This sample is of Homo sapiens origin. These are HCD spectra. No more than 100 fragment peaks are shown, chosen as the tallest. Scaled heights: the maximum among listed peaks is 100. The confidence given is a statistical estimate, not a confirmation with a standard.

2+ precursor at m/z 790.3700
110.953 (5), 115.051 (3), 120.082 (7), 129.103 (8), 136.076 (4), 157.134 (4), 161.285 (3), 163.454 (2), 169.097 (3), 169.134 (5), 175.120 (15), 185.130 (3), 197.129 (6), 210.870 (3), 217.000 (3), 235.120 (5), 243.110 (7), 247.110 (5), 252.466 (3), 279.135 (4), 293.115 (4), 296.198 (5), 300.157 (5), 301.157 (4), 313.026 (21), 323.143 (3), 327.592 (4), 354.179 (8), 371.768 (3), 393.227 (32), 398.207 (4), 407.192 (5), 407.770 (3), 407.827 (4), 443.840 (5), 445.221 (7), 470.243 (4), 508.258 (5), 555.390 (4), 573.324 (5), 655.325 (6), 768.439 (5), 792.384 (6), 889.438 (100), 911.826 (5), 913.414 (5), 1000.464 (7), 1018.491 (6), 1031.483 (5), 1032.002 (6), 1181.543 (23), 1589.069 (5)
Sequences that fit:
1) GVGGQYEPHFDFAR (near certain, 99%)
Elemental formula: C72H98N20O21
Calculated monoisotopic mass: 1578.7215 Da
Precursor neutral mass: 1578.725 Da
Order not shown by the fragments: G1-Q5, F12-A13
Fragment annotation:
  115.05 int. GG
  120.08 F immonium
  129.10 a2
  136.08 Y immonium
  175.12 y1
  235.12 int. PH
  243.11 int. GGQ
  293.12 int. YE
  393.23 y3
  445.22 y7^2
  508.26 y4
  655.33 y5
  792.38 y6
  889.44 y7
  1000.46 y8-H2O
  1018.49 y8
  1181.54 y9